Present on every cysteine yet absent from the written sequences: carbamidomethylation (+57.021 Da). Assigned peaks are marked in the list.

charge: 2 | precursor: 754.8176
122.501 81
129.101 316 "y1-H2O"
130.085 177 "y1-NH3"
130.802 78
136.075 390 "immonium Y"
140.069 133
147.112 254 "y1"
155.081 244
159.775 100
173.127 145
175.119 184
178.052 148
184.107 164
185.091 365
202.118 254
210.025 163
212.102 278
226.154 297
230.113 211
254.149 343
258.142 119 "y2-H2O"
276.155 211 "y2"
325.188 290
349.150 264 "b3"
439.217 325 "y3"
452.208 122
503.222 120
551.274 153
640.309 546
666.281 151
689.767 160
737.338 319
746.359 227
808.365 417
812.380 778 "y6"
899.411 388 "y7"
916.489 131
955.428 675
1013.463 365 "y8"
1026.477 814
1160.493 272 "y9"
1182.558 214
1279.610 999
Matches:
1. YGQM[+15.9949]NSPFEYEK	very high
PTMs: oxidation on M4
Calculated monoisotopic mass: 1507.6289 Da
Precursor error: -5.5 ppm
Matched intensity: 31%
Bond coverage: 7 of 11

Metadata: The digest was prepared with trypsin. Instrument used: LTQ Orbitrap Elite. Fragmentation used: HCD.